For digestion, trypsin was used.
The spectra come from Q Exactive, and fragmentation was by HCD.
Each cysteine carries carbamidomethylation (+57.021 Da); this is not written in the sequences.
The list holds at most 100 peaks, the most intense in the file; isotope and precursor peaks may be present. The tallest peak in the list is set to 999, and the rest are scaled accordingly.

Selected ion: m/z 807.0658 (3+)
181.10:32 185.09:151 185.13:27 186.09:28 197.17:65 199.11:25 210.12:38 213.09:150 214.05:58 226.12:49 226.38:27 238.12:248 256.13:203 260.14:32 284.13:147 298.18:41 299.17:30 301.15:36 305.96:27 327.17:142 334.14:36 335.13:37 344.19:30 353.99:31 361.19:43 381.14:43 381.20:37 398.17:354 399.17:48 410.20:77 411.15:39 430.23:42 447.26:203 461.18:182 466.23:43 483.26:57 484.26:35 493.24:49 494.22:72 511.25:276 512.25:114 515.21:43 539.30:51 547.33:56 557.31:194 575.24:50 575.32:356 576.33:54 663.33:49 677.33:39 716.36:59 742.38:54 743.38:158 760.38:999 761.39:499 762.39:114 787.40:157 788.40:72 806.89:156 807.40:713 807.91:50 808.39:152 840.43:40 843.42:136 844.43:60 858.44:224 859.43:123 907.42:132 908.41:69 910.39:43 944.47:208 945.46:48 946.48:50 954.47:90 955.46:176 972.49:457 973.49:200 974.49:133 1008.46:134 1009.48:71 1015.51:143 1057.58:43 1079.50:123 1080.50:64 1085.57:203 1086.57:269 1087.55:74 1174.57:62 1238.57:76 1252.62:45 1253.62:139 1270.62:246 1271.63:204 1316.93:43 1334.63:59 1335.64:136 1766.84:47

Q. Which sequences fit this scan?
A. KMTTLPDANLPSAATM[Oxidation]PTDNSVK [very strong, 99%]

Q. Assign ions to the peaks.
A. 447.26 y4, 663.33 y6, 760.38 y7, 907.42 y8, 1008.46 y9, 1079.50 y10, 1334.63 y13, 260.14 b2, 361.19 b3, 181.10 b3 2+, 575.32 b5, 787.40 b7, 858.44 b8, 972.49 b9, 1085.57 b10, 430.23 y4-NH3, 742.38 y7-H2O, 843.42 y8-CH4SO, 944.47 y9-CH4SO, 1015.51 y10-CH4SO, 1270.62 y13-CH4SO, 557.31 b5-H2O, 840.43 b8-H2O, 954.47 b9-H2O, 955.46 b9-NH3, 1252.62 b12-NH3, 547.33 a5, 185.09 internal PS, 186.09 internal AN, 199.11 internal PT, 213.09 internal PD, 238.12 internal PSA-H2O, 256.13 internal PSA, 284.13 internal PDA, 298.18 internal LPS, 299.17 internal ANL, 301.15 internal NSV, 327.17 internal PSAA, 334.14 internal MTT, 398.17 internal PDAN, 511.25 internal PDANL, 515.21 internal PTDNS, 399.17 internal PDAN M+1, 512.25 internal PDANL M+1, 576.33 b5 M+1, 761.39 y7 M+1, 762.39 y7 M+2, 788.40 b7 M+1, 844.43 y8-CH4SO M+1, 945.46 y9-CH4SO M+1, 973.49 b9 M+1, 974.49 b9 M+2, 1086.57 b10 M+1, 1271.63 y13-CH4SO M+1

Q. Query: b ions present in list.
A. b2, b3, b5, b7, b8, b9 and b10.

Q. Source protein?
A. Uncharacterized protein (LMXM_24_0160, E9AWK5), residues 38 to 60.